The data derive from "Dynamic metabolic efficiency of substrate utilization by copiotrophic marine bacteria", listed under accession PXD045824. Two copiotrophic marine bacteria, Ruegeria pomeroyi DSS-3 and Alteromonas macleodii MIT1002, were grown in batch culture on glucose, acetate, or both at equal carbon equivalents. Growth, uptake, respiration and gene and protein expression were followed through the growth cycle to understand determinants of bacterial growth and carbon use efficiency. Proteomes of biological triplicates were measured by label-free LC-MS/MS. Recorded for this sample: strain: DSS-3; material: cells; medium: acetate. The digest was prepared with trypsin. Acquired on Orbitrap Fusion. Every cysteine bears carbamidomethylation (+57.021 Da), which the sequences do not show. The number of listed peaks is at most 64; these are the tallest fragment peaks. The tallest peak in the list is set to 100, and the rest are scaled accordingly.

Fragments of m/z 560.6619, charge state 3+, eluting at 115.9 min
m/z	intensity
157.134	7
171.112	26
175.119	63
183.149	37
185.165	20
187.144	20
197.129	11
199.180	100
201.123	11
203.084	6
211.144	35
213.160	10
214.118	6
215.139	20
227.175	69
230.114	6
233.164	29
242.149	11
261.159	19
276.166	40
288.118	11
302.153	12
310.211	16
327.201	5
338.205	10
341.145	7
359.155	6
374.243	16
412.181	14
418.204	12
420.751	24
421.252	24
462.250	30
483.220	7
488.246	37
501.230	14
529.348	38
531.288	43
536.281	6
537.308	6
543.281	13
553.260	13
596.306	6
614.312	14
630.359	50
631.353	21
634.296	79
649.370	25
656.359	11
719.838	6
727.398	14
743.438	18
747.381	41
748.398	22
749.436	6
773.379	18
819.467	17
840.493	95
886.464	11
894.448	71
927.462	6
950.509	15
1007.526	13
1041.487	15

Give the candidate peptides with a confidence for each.
LISEAAAALPLVLQDR - 0.99

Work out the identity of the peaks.
y1 at 175.119, a2 at 199.180, int. AAA at 214.118, b2 at 227.175, int. SEA at 288.118, int. PLV at 310.211, int. AAAL at 327.201, int. SEAA at 359.155, y3 at 418.204, y7(2+) at 420.751, y7(2+) iso1 at 421.252, y4 at 531.288, y5 at 630.359, b7 at 656.359, b8 at 727.398, y6 at 743.438, parent(2+) at 840.493
Probably co-isolated: ILFLGDVMGR [z=2] - b3 at 374.243, y4 at 462.250, y6 at 634.296, y7 at 747.381, y8 at 894.448